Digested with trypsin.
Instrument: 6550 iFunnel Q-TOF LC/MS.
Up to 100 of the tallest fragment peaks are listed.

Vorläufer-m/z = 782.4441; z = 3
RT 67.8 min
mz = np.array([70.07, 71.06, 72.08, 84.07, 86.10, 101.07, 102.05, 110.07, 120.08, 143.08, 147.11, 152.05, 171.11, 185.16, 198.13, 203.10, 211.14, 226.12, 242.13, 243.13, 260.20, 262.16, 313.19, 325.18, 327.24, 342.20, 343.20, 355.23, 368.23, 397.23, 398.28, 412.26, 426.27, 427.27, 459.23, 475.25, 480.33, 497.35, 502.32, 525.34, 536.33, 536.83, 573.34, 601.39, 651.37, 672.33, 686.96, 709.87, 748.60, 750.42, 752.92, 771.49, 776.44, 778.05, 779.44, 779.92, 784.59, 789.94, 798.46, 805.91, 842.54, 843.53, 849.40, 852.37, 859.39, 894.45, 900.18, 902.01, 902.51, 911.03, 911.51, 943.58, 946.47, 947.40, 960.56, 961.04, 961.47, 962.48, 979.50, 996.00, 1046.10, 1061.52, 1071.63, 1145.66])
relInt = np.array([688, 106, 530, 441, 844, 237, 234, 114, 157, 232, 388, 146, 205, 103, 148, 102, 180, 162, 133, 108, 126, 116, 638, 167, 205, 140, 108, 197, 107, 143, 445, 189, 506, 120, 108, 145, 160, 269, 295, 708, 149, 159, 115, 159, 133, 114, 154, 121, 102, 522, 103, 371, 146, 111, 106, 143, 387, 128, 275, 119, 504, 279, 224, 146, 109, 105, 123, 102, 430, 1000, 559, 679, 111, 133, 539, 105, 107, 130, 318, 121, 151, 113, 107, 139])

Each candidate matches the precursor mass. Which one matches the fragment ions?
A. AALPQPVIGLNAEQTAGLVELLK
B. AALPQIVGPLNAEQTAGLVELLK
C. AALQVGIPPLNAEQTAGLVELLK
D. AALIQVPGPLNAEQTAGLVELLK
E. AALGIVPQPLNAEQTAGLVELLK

Answer: E
b and y ions matched in the spectrum: 11 for A, 12 for B, 12 for C, 12 for D and 16 for E.

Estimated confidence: very strong
Ion assignments: 147.11 is y1; 260.20 is y2; 502.32 is y4; 601.39 is y5; 771.49 is y7; 842.54 is y8; 943.58 is y9; 1071.63 is y10; 536.33 is y10 2+; 798.46 is y15 2+; 960.56 is y18 2+; 143.08 is b2; 313.19 is b4; 426.27 is b5; 525.34 is b6; 1145.66 is b12; 789.94 is y15-NH3 2+; 902.01 is y17-H2O 2+; 902.51 is y17-NH3 2+; 398.28 is a5; 497.35 is a6; 776.44 is parent-H2O 3+; 198.13 is PQ-CO internal; 226.12 is PQ internal; 243.13 is EL internal; 342.20 is LVE internal; 355.23 is ALGI internal; 70.07 is imm(P); 72.08 is imm(V); 86.10 is imm(L/I); 101.07 is imm(Q); 102.05 is imm(E); 536.83 is y10 2+ iso1